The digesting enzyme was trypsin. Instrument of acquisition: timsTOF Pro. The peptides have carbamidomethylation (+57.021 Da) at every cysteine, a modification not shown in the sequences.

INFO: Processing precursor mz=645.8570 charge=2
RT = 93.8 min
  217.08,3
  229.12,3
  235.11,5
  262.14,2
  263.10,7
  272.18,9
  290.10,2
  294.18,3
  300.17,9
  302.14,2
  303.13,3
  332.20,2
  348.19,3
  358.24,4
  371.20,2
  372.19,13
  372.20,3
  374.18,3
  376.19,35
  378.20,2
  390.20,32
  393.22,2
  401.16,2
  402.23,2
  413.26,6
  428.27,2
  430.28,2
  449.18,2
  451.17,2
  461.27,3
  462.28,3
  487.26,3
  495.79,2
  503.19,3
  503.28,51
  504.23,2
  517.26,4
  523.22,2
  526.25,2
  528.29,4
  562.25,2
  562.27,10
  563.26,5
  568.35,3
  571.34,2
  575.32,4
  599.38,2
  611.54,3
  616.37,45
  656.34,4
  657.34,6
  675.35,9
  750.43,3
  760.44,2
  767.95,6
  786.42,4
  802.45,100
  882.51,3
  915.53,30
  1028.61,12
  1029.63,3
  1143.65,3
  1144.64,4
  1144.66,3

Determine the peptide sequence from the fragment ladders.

A precursor at m/z 645.8570 with charge 2+ means a neutral mass of 1289.699 Da.

Stepping through the y ions from the C-terminus, beginning from water plus a proton (19.018):
y2 262.14: +243.12 = a gap that fits D + K, or R + S (order open)
y3 390.20: +128.06 = Q
y4 503.28: +113.08 = L/I
y5 616.37: +113.09 = L/I
y6 802.45: +186.08 = W
y7 915.53: +113.08 = L/I
y8 1028.61: +113.08 = L/I
y9 1143.65: +115.04 = D
Difference between MH+ and the last y ion: 147.06 = F

b-ion series, N-terminus onward, starting at 1.007 (a proton):
b2 263.10: +262.09 = a gap that fits D + F, or M + M (order open)
b3 376.19: +113.09 = L/I
b5 675.35: +299.16 = a gap that fits L/I + W (order open)

Together the steps give FDLLWLLQ{243.12}, with each open stretch written as its mass. Leu and Ile weigh the same, so both are written L.

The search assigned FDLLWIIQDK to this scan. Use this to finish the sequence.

243.12 = DK (calculated 243.122)
Its calculated mass is 1289.702 Da, and the precursor gives 1289.699.

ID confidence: high, 99%
Fragment annotation:
ion	m/z
int DL	229.12
a2	235.11
y2	262.14
b2	263.10
y5-17(2+)	300.17
a3	348.19
y3-18	372.19
b3	376.19
y3	390.20
y6-17(2+)	393.22
int LLW	413.26
y4	503.28
int DLLW	528.29
y5	616.37
b5-18	657.34
b5	675.35
y6	802.45
y7	915.53
y8	1028.61
y9	1143.65
y9 M+1	1144.66